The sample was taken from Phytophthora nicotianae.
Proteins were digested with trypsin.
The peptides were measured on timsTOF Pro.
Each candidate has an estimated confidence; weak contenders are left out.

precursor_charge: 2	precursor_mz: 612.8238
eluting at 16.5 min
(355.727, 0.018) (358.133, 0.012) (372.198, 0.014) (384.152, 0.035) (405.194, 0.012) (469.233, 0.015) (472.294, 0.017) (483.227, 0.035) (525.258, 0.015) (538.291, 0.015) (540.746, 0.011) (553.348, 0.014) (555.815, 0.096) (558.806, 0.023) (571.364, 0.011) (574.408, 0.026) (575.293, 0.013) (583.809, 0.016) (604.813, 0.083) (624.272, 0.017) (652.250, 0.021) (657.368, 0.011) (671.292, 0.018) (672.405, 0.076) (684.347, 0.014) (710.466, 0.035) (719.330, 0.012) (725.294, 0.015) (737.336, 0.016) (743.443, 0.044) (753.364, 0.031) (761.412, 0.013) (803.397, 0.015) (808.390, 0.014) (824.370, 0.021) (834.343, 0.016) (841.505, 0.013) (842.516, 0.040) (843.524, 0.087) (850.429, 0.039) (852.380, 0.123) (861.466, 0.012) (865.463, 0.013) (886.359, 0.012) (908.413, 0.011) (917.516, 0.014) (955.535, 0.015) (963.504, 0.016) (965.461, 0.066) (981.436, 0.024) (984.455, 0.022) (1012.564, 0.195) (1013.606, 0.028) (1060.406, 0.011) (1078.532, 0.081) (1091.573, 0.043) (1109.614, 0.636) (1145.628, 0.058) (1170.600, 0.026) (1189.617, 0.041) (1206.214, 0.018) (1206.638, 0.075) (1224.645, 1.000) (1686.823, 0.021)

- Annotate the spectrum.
  710.466 is y6, 355.727 is y6++, 841.505 is y7, 955.535 is y8, 1012.564 is y9, 1109.614 is y10, 384.152 is b4, 652.250 is b6, 852.380 is b8, 965.461 is b9, 483.227 is b9++, 1078.532 is b10, 834.343 is b8-H2O, 824.370 is a8, 1224.645 is precursor

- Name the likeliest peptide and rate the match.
  * DPGNMHTVILK (prob. 0.99)

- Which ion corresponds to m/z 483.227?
  m/z 483.227 is due to b9++, that is, the first 9 residues (DPGNMHTVI), charge 2+.

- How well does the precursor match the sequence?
  Since the calculated m/z is 612.8239, the error works out to -0.2 ppm.

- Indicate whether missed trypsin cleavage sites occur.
  Count: 0.

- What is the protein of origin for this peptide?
  Purple acid phosphatase (AM587_10017654, A0A0W8C7E9), residues 257 to 267 (other genes whose proteins hold it: 2).